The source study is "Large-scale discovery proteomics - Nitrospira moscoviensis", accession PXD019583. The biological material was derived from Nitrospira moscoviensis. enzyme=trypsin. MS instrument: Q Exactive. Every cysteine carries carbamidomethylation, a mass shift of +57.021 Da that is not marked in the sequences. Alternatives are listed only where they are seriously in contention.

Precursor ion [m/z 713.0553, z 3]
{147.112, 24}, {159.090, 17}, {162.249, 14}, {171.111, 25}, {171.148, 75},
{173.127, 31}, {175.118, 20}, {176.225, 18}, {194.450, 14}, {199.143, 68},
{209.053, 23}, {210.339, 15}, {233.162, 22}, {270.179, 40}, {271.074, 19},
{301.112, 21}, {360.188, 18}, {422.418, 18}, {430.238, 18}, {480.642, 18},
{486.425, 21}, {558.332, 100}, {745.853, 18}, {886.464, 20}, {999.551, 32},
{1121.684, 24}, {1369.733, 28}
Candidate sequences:
- VVAVGDQVEAAVLNVDPASRK - very likely, 90%
Modifications: none; Formula: C92H157N27O31; Monoisotopic mass: 2136.1539 Da; Mass error: -4.6 ppm; Intensity explained: 57%; Backbone bonds with an ion: 7 of 20; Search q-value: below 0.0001; Stretches of unproven order: V4-V8, E9-V12, N14-D16, P17-R20
Ion assignments: {"147.112": "y1 +K", "558.332": "y5", "886.464": "y8 +NVD", "999.551": "y9 +L", "1369.733": "y13", "199.143": "b2 +VV", "270.179": "b3 +A", "171.148": "a2", "171.111": "internal VA", "301.112": "internal GDQ"}